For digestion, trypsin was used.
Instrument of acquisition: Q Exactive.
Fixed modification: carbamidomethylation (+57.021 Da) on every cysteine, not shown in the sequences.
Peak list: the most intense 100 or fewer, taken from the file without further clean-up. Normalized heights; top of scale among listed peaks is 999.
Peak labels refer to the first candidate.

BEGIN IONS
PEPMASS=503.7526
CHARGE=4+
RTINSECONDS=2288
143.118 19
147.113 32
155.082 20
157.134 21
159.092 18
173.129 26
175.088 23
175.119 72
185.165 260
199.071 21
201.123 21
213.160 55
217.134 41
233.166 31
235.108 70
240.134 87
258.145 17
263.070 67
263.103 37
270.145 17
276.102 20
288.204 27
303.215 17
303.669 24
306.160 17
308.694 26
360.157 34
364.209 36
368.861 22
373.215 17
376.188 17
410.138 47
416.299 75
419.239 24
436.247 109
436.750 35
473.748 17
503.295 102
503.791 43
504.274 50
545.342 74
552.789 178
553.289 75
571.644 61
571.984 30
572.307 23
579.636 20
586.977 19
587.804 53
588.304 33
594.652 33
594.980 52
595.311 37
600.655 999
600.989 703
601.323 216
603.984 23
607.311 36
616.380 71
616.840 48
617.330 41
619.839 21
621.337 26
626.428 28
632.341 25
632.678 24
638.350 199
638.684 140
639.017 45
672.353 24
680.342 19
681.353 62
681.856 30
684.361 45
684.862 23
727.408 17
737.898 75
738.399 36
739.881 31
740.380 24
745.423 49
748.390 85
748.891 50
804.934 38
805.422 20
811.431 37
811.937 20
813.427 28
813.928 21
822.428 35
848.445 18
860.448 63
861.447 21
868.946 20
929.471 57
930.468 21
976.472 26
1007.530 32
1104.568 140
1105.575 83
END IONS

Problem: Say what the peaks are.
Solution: y1 +K 147.113, y2 +R 303.215, y3 +L 416.299, y4 +E 545.342, y5 +A 616.380, y5^2 308.694, y6 +E 745.423, y6^2 373.215, y7 +D 860.448, y8 +F 1007.530, y9 +P 1104.568, y9^2 552.789, y9^3 368.861, y10^2 +K 616.840, y11^2 +E 681.353, y12^2 +I 737.898, y13^2 +F 811.431, y14^2 +D 868.946, y14^3 579.636, b3 +GAM[Oxidation] 276.102, y6-H2O 727.408, y6-H2O^2 364.209, y11-H2O^2 672.353, PFD internal 360.157, DFI internal 376.188, M[Oxidation]DF internal 410.138, y9^2 13C 553.289, y11^2 13C 681.856, y12^2 13C 738.399, y13^2 13C 811.937, y7 13C 861.447, y9 13C 1105.575

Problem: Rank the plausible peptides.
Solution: GAM[Oxidation]DFIEKPFDEAELRK
Est. probability: 0.99